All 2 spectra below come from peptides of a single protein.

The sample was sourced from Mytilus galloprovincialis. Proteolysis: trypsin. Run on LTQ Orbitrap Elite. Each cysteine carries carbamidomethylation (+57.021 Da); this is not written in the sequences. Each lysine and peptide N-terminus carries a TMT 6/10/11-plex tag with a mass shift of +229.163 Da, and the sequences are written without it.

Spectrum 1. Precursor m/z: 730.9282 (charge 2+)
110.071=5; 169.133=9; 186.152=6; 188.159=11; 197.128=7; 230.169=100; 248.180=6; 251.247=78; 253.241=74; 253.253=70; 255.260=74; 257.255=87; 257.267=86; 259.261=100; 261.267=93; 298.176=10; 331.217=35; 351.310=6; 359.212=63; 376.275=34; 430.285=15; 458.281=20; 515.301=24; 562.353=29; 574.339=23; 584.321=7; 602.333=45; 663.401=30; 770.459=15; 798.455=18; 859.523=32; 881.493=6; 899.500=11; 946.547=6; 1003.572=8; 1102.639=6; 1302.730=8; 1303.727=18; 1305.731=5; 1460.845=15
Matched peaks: 376.275 y1 +K | 562.353 y2 +W | 663.401 y3 +T | 859.523 y5 +PV | 946.547 y6 +S | 1003.572 y7 +G | 1102.639 y8 +V | 359.212 b1 +E | 458.281 b2 +V | 515.301 b3 +G | 602.333 b4 +S | 798.455 b6 +PV | 899.500 b7 +T | 584.321 b4-H2O | 881.493 b7-H2O | 331.217 a1 | 430.285 a2 | 574.339 a4 | 770.459 a6 | 1460.845 precursor | 298.176 int(PVT) | 230.169 tag ion
Candidates, best first: {"EVGSPVTWK": "99%"}

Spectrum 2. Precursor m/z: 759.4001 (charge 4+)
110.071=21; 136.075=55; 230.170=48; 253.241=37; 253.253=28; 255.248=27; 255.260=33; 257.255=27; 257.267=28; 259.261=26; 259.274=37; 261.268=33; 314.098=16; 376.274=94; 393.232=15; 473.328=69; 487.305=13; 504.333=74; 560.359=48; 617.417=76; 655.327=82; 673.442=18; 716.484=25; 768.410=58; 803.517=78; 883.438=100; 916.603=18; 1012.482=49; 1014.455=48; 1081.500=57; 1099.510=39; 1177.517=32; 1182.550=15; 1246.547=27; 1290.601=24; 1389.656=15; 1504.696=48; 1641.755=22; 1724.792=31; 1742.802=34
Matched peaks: 376.274 y1 +K | 473.328 y2 +P | 560.359 y3 +S | 673.442 y4 +I | 1014.455 b8 | 1177.517 b9 +Y | 1290.601 b10 +I | 1504.696 b12 +VD | 1641.755 b13 +H | 1742.802 b14 +T | 1724.792 b14-H2O | 110.071 imm(H) | 136.075 imm(Y) | 230.170 tag ion
Candidates, best first: {"GPVDEDGDYIVDHTIVMYLISPK": "99%"}
Apparently also in the isolation window: YFDLDESM(+15.99)LLSVIQK/3 at m/z 759.08, with 504.333 y2 | 617.417 y3 | 655.327 b3 | 716.484 y4 | 768.410 b4 | 803.517 y5 | 883.438 b5 | 916.603 y6 | 1012.482 b6 | 1099.510 b7 | 1246.547 b8

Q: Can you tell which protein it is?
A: Protein SCO1/2 (MGAL_10B071548, A0A8B6FNK2).

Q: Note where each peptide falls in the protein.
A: EVGSPVTWK (107-115), GPVDEDGDYIVDHTIVMYLISPK (267-289).

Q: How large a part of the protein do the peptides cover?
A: Residues covered: 32; residues in the protein: 318; coverage: 10%.